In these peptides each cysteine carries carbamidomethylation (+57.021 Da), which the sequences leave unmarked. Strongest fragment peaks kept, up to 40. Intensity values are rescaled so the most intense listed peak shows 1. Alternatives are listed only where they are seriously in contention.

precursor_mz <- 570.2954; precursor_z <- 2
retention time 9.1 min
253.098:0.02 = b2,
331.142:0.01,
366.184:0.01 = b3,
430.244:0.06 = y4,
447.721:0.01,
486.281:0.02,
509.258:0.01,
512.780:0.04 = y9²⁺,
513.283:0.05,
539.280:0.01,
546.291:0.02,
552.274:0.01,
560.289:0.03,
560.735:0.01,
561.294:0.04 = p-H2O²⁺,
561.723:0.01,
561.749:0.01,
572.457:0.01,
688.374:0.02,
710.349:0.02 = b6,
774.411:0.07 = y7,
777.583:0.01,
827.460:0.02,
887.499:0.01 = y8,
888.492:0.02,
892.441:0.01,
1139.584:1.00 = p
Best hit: DHLSKEPGTR (90%)
Theoretical neutral mass: 1138.5731 Da
Precursor error: +2.8 ppm
Bonds covered: 4 of 9
Protein match: Mitochondrial NADH:ubiquinone oxidoreductase 18 kDa subunit (CHLRE_13g568800v5, Q6UKY3)
Residues: 52-61
Stretches of unproven order: S4-E6, P7-R10

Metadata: The sample material stems from Chlamydomonas reinhardtii. Sample conditions: material: purified mitochondria; extract: immunoprecipitation eluate. The proteins were cleaved with trypsin. What were the spectra measured on? Q Exactive.